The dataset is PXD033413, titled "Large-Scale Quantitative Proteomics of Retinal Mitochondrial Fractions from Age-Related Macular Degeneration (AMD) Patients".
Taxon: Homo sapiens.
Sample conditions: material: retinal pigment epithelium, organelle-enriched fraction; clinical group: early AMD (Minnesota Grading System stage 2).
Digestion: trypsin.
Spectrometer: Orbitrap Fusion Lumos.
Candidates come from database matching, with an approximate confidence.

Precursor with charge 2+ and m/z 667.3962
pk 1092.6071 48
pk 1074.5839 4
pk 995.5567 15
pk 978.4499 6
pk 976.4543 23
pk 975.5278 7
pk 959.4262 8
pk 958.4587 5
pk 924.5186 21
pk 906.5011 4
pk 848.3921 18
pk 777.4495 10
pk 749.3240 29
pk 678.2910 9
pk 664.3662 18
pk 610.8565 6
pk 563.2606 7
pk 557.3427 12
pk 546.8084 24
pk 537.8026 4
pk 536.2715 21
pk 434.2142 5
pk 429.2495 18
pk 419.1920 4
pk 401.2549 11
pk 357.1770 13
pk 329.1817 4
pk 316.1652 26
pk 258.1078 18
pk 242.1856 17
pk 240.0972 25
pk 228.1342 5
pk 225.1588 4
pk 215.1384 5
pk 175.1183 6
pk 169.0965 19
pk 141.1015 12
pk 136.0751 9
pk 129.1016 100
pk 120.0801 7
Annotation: 536.27 -> y5 | 664.37 -> y6 | 777.45 -> y7 | 924.52 -> y8 | 995.56 -> y9 | 1092.61 -> y10 | 546.81 -> y10^2 | 610.86 -> y11^2 | 242.19 -> b2 | 557.34 -> b5 | 906.50 -> y8-18 | 537.80 -> y10-18^2 | 225.16 -> b2-17 | 316.17 -> int PAF | 419.19 -> int PYGT | 429.25 -> int PAFI | 120.08 -> F immonium | 136.08 -> Y immonium
Candidate: LKPAFIKPYGTV
Confidence: 0.99
Formula: C66H104N14O15
Calculated monoisotopic mass: 1332.7806 Da
Error: -2.0 ppm
Backbone bonds with an ion: 7 of 11
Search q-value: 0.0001
Source protein: Trifunctional enzyme subunit beta, mitochondrial (HADHB, P55084)
Organism: Homo sapiens
Peptide ends: one end was not made by the enzyme